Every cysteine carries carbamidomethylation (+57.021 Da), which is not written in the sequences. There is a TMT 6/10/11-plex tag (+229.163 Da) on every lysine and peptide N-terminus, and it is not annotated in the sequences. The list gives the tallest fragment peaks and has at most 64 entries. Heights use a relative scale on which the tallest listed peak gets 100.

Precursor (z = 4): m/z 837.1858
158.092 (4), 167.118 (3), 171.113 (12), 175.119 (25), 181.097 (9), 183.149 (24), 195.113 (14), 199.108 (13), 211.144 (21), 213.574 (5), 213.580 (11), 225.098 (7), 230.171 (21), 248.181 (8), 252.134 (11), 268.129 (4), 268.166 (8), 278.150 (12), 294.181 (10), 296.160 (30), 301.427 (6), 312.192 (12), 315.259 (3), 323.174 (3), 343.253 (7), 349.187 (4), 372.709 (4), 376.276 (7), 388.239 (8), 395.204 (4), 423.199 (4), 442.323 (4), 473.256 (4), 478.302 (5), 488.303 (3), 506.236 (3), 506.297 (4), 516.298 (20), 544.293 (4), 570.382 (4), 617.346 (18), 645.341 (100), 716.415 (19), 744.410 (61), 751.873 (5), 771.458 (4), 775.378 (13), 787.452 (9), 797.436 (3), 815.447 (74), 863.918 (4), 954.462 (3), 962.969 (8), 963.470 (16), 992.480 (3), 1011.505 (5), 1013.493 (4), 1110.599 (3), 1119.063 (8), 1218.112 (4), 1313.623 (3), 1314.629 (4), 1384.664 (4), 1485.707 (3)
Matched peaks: 175.119: y1 +R, 775.378: y7, 751.873: y14++, 863.918: y16++ +SH, 962.969: y18++ +PT, 1013.493: y19++ +T, 388.239: b2 +GT, 516.298: b3 +Q, 645.341: b4 +E, 744.410: b5 +V, 815.447: b6 +A, 1110.599: b9 +PPT, 158.092: y1-NH3, 1011.505: y9-NH3, 1313.623: y12-NH3, 1384.664: y13-NH3, 1485.707: y14-NH3, 954.462: y18-NH3++, 797.436: b6-H2O, 488.303: a3, 617.346: a4, 716.415: a5, 787.452: a6, 167.118: int(PP-CO), 171.113: int(VA), 181.097: int(PT-H2O), 183.149: int(PL-CO), 195.113: int(PP), 199.108: int(PT), 211.144: int(PL), 225.098: int(SH), 268.166: int(VAP), 278.150: int(PPT-H2O), 294.181: int(TPL-H2O), 296.160: int(PPT), 312.192: int(TPL), 423.199: int(PTSH), 506.297: int(PPTPL), 230.171: tag ion, 963.470: y18++ isotope, 1314.629: y12-NH3 isotope
Hits: {"GTQEVAPPTPLTPTSHTANTSPRPVSGMER": "probable, 90%"}
Elemental formula: C139[13C]4H234N41[15N]O48S
Explained intensity: 84%
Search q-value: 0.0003
Organism: Mus musculus

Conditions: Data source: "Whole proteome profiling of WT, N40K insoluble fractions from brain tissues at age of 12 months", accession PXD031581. Source organism: Mus musculus. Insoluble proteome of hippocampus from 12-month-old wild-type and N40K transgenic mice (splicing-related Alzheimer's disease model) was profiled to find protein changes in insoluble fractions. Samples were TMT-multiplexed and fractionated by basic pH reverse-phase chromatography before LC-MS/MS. Conditions of this sample: run type: fraction series; material: hippocampus; time: 12 months of age; extract: RIPA-insoluble fraction (8 M urea, 2% SDS); tmt mix: wild type and N40K transgenic; fraction: 34. Protease for the digest: trypsin. MS instrument: Q Exactive HF | fragmentation: HCD.